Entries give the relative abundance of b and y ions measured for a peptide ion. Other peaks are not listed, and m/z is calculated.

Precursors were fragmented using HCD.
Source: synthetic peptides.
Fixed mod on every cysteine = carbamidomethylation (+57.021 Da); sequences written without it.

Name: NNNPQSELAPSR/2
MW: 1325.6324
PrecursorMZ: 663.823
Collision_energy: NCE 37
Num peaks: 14
175.119 7 y1
229.093 43 b2
262.151 2 y2
343.136 12 b3
359.204 45 y3
430.241 31 y4
440.189 1 b4
492.759 15 y9++
543.325 27 y5
672.367 13 y6
759.400 45 y7
887.458 13 y8
984.511 100 y9
1098.554 12 y10

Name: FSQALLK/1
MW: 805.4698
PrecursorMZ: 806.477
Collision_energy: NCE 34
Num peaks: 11
147.113 14 y1
235.108 7 b2
260.197 22 y2
363.166 46 b3
373.281 28 y3
434.203 100 b4
444.318 26 y4
547.287 39 b5
572.377 8 y5
659.409 9 y6
660.372 7 b6

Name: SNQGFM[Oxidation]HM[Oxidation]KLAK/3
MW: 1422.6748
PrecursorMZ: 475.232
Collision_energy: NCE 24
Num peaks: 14
147.113 5 y1
202.082 35 b2
218.150 4 y2
330.141 6 b3
372.215 3 y6++
445.733 9 y7++
459.329 1 y4
519.267 11 y8++
547.778 100 y9++
606.364 2 y5
611.807 70 y10++
639.292 2 b11++
668.829 13 y11++
743.423 2 y6

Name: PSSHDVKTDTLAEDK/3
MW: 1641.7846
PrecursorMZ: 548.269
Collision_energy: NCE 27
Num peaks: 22
147.113 20 y1
185.092 10 b2
262.140 40 y2
376.190 30 b7++
426.714 10 b8++
462.219 10 y4
484.228 20 b9++
510.764 20 y9++
524.210 80 b5
560.298 100 y10++
575.304 10 y5
591.293 10 b11++
617.812 10 y11++
623.278 30 b6
676.351 30 y6
686.341 10 y12++
691.333 40 b13++
729.857 50 y13++
748.847 20 b14++
773.373 90 y14++
791.378 20 y7
892.426 60 y8

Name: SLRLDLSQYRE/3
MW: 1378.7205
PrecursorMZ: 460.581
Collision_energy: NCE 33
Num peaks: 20
148.060 11 y1
201.123 8 b2
293.171 7 b5++
298.145 1 y4++
304.162 7 y2
341.661 2 y5++
349.713 2 b6++
357.224 9 b3
393.229 3 b7++
467.225 49 y3
470.309 4 b4
585.336 100 b5
590.309 7 y9++
595.283 41 y4
646.852 3 y10++
682.315 33 y5
698.420 28 b6
785.452 6 b7
795.400 2 y6
913.510 1 b8

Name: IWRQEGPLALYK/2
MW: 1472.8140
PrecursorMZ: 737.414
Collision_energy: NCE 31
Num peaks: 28
147.113 49 y1
300.171 5 b2
310.176 100 y2
385.701 2 b6++
423.260 31 y3
434.227 12 b7++
456.272 10 b3
490.769 21 b8++
494.297 19 y4
526.288 48 b9++
582.830 10 b10++
584.330 4 b4
587.833 4 y10++
607.381 1 y5
664.362 4 b11++
680.872 9 y11++
704.434 5 y6
713.373 25 b5
761.456 12 y7
770.394 14 b6
867.447 5 b7
890.498 3 y8
980.531 19 b8
1018.557 5 y9
1051.568 79 b9
1164.652 90 b10
1174.658 4 y10
1327.716 31 b11

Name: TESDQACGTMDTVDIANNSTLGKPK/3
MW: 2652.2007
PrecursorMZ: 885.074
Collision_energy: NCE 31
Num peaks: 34
147.113 20 y1
215.145 5 y4++
231.098 100 b2
244.166 88 y2
318.130 15 b3
372.261 10 y3
429.282 35 y4
433.157 10 b4
515.288 8 y10++
542.366 15 y5
561.215 8 b5
629.344 8 y12++
632.252 15 b6
643.414 12 y6
729.402 5 y14++
730.446 18 y7
786.915 5 y15++
792.283 5 b7
844.489 15 y8
852.435 8 y16++
931.470 25 y18++
950.352 5 b9
958.532 45 y9
1011.485 30 y19++
1029.569 83 y10
1047.004 25 y20++
1142.653 30 y11
1168.547 5 y22++
1212.062 10 y23++
1257.680 65 y12
1356.748 18 y13
1457.796 15 y14
1572.823 15 y15
1703.863 5 y16

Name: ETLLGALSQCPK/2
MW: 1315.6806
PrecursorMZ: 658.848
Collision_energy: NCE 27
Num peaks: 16
231.098 8 b2
244.166 5 y2
344.182 22 b3
404.196 8 y3
457.266 5 b4
487.260 3 y9++
532.255 5 y4
543.802 4 y10++
585.324 4 b6
619.287 27 y5
698.408 2 b7
732.371 26 y6
803.408 17 y7
860.429 100 y8
973.514 30 y9
1086.598 7 y10